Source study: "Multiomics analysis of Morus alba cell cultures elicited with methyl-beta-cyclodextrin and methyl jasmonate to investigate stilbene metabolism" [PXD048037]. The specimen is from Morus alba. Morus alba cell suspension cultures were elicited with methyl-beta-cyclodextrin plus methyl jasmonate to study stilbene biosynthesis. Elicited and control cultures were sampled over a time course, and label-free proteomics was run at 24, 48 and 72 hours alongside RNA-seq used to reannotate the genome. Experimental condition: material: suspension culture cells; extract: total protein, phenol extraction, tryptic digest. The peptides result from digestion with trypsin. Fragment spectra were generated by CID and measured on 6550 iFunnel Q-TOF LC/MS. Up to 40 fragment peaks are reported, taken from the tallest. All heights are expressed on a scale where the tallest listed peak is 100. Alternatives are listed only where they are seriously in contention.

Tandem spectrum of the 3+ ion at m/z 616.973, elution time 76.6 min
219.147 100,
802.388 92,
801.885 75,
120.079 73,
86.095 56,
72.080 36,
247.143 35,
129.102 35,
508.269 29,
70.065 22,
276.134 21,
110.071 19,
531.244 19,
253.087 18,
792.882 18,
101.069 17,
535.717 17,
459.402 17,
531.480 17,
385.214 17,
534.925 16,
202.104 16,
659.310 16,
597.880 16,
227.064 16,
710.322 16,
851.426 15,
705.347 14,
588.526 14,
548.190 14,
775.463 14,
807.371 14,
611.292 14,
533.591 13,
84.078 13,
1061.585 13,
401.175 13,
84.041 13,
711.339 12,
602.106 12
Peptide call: FVFQGVHDIFQGSPDR [90%]
Modified residues: none
Formula: C85H121N23O24
Explained intensity: 63%
Bonds covered: 4 of 15
Order not fixed by the main ion series: F3-F10, G12-R16
Assignments:
y5: 531.244
y6: 659.310
y14++: 801.885
y14+++: 534.925
y15++: 851.426
b2: 247.143
y14-H2O++: 792.882
a2: 219.147
precursor-NH3+++: 611.292
internal FQ: 276.134
imm(P): 70.065
imm(V): 72.080
imm(L/I): 86.095
imm(Q): 101.069
imm(H): 110.071
imm(F): 120.079
y14++ isotope: 802.388